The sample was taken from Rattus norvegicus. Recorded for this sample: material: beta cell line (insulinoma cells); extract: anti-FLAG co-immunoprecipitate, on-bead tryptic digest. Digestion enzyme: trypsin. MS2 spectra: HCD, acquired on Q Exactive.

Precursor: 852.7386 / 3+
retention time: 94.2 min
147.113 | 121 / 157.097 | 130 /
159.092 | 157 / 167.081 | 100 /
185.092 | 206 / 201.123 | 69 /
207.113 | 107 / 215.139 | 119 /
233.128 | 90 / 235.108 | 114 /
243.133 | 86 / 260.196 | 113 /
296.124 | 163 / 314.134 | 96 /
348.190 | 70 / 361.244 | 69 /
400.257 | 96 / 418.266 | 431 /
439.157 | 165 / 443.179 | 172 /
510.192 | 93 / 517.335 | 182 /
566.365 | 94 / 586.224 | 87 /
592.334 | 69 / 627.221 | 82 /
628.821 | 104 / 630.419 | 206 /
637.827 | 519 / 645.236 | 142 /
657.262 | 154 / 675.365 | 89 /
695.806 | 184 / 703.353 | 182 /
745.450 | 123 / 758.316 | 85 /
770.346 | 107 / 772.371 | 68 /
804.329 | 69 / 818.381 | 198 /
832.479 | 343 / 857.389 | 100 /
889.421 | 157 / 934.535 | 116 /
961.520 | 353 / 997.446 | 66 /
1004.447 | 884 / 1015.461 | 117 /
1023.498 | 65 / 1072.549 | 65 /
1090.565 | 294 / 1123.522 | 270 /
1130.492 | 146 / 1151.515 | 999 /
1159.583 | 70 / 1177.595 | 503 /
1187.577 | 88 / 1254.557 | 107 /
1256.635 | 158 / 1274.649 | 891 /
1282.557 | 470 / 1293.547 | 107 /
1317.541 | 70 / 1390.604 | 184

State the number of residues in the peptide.
23 amino acid residues.

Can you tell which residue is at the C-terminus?
K, that is, lysine.

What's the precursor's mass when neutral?
That works out to 2555.194 Da: (m/z − 1.00728) × 3.

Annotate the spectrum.
y1 +K (147.113) | y2 +L (260.196) | y3 +T (361.244) | y4 +G (418.266) | y5 +V (517.335) | y6 +L (630.419) | y7 +D (745.450) | y8 +S (832.479) | y9 +E (961.520) | y10 +E (1090.565) | y11 +S (1177.595) | y12 +P (1274.649) | y12^2+ (637.827) | b2 +AY (235.108) | b3 +L (348.190) | b6 +FAH (703.353) | b7 +D (818.381) | b8 +A (889.421) | b9 +D (1004.447) | b10 +F (1151.515) | b11 +M (1282.557) | y4-18 (400.257) | y4-17^2+ (201.123) | y10-18 (1072.549) | y11-18 (1159.583) | y12-18 (1256.635) | y12-18^2+ (628.821) | a2 (207.113) | a6 (675.365) | a10 (1123.522) | a11 (1254.557) | internal-VG (157.097) | internal-PS-18 (167.081) | internal-PS (185.092) | internal-TL (215.139) | internal-PSE-18 (296.124) | internal-PSE (314.134) | internal-HDAD (439.157) | internal-PSEE (443.179) | internal-PSEESD (645.236)

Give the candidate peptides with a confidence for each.
AYLFAHDADFMPSEESDLVGTLK
Estimated confidence: firm
Probable second peptide in the scan: ELAPYDENWFYTR, 2+, precursor 852.39. Ions: b2 (243.133) | y7 (1015.461) | y8 (1130.492) | y9 (1293.547) | y10 (1390.604)